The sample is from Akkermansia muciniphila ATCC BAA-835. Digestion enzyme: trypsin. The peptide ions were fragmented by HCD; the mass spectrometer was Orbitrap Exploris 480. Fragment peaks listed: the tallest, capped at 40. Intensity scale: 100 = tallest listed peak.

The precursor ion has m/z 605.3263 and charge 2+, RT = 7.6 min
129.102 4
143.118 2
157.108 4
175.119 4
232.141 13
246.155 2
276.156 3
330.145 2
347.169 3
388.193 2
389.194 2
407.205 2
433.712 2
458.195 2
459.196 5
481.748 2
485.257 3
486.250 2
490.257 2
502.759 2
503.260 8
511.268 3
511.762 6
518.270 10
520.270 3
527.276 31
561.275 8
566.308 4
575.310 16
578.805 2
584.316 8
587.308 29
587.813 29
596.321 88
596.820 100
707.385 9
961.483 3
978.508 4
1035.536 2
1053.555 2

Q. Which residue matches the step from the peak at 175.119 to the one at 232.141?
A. A residue mass of 57.021, that of glycine (G), matches the observed gap of 57.022.

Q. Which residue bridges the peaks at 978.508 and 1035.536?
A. The gap is 57.028, which matches glycine (G), residue mass 57.021.

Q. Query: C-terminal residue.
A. Residue: arginine (R).

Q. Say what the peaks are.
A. 175.119 -> y1 | 232.141 -> y2 | 347.169 -> y3 | 503.260 -> y4 | 520.270 -> y9++ | 707.385 -> b7 | 978.508 -> b9 | 1035.536 -> b10 | 518.270 -> b10++ | 157.108 -> y1-H2O | 330.145 -> y3-NH3 | 485.257 -> y4-H2O | 486.250 -> y4-NH3 | 511.268 -> y9-H2O++ | 511.762 -> y9-NH3++ | 961.483 -> b9-NH3 | 143.118 -> a2 | 596.321 -> precursor-H2O++ | 596.820 -> precursor-NH3++

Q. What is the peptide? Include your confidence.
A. GLPPRADRDGR
Assignment confidence: very strong, 99%
Runners-up: -

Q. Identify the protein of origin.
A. DUF4398 domain-containing protein (Amuc_1904, B2UNK2), residues 181 to 191.

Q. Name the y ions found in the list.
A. y1, y2, y3, y4 and y9.

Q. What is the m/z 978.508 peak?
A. m/z 978.508 corresponds to b9, i.e. the first 9 residues (GLPPRADRD), charge 1+.

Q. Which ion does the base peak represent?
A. m/z 596.820 is labelled precursor-NH3++, which refers to the whole peptide after loss of ammonia.